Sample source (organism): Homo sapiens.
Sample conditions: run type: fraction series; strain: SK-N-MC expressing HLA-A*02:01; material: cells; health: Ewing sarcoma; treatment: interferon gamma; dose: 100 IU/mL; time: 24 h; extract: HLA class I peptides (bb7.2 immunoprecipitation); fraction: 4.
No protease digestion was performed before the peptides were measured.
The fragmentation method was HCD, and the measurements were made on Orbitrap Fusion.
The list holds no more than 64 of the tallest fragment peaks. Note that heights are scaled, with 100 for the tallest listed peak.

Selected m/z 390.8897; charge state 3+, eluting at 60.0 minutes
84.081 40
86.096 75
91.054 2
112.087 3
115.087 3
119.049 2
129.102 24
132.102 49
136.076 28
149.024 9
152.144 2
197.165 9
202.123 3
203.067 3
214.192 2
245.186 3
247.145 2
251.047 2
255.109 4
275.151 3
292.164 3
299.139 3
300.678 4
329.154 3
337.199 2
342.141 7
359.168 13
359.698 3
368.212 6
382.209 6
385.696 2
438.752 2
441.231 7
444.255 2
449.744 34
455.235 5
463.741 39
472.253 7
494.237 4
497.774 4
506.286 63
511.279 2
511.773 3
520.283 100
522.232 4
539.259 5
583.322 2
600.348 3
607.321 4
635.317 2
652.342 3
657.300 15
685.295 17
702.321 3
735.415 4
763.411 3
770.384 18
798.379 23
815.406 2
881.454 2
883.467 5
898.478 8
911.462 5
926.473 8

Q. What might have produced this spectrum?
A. KISDRYYLL
Posterior probability: 0.95
Also possible: none

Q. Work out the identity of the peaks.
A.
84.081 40 K-NH3 immonium
86.096 75 L/I immonium
91.054 2 none
112.087 3 R-NH3 immonium
115.087 3 none
119.049 2 none
129.102 24 none
132.102 49 y1
136.076 28 Y immonium
149.024 9 none
152.144 2 none
197.165 9 none
202.123 3 none
203.067 3 internal-SD
214.192 2 a2
245.186 3 y2
247.145 2 none
251.047 2 none
255.109 4 none
275.151 3 none
292.164 3 b5-NH3²⁺
299.139 3 none
300.678 4 b5²⁺
329.154 3 none
337.199 2 none
342.141 7 none
359.168 13 internal-SDR
359.698 3 none
368.212 6 none
382.209 6 b6²⁺
385.696 2 none
438.752 2 none
441.231 7 none
444.255 2 none
449.744 34 none
455.235 5 none
463.741 39 b7²⁺
472.253 7 internal-ISDR
494.237 4 none
497.774 4 none
506.286 63 none
511.279 2 b8-H2O²⁺
511.773 3 b8-NH3²⁺
520.283 100 b8²⁺
522.232 4 internal-SDRY
539.259 5 none
583.322 2 b5-NH3
600.348 3 b5
607.321 4 none
635.317 2 none
652.342 3 none
657.300 15 none
685.295 17 none
702.321 3 none
735.415 4 a6
763.411 3 b6
770.384 18 none
798.379 23 none
815.406 2 none
881.454 2 none
883.467 5 none
898.478 8 a7
911.462 5 y7-H2O
926.473 8 b7